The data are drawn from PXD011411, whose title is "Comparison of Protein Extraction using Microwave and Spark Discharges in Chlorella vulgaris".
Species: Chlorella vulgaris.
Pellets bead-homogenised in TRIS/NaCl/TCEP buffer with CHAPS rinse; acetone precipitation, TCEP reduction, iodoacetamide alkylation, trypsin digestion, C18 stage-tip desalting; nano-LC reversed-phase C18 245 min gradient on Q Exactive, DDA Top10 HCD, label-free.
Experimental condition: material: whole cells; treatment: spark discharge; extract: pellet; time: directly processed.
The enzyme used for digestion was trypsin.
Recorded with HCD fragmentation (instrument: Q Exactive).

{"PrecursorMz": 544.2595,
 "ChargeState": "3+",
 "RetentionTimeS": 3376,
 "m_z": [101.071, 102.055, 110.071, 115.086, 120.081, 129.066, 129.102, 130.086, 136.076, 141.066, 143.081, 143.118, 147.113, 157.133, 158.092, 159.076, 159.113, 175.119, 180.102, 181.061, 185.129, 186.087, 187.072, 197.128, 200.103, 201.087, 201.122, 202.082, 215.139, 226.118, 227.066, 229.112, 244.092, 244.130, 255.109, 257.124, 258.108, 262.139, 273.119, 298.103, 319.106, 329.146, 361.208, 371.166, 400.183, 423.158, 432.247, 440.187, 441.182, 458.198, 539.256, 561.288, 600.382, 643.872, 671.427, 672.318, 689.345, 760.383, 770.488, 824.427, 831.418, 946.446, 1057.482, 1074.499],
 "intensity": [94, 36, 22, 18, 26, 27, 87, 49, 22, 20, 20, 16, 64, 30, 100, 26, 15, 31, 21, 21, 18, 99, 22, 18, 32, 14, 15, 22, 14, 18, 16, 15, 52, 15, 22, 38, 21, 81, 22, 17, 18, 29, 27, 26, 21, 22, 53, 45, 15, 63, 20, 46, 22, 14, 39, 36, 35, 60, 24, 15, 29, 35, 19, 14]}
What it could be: {"(+57.02)-GAANSVQDAAQEAVDK": 0.70}
Measured neutral mass: 1629.757 Da
Assignments: 147.113 [y1 +K], 262.139 [y2 +D], 361.208 [y3 +V], 432.247 [y4 +A], 561.288 [y5 +E], 689.345 [y6 +Q], 760.383 [y7 +A], 831.418 [y8 +A], 946.446 [y9 +D], 1074.499 [y10 +Q], 186.087 [b2 +(+57.02)-GA], 257.124 [b3 +A], 371.166 [b4 +N], 458.198 [b5 +S], 129.102 [y1-H2O], 130.086 [y1-NH3], 244.130 [y2-H2O], 672.318 [y6-NH3], 1057.482 [y10-NH3], 440.187 [b5-H2O], 539.256 [b6-H2O], 158.092 [a2], 115.086 [AA-CO internal], 143.081 [AA internal], 159.076 [DA-CO internal], 187.072 [DA internal], 200.103 [AQ internal], 201.087 [EA internal], 202.082 [NS internal], 244.092 [QD internal], 255.109 [ANS-H2O internal], 258.108 [QE internal], 273.119 [ANS internal], 329.146 [AQE internal], 400.183 [AAQE internal], 101.071 [imm. Q], 102.055 [imm. E]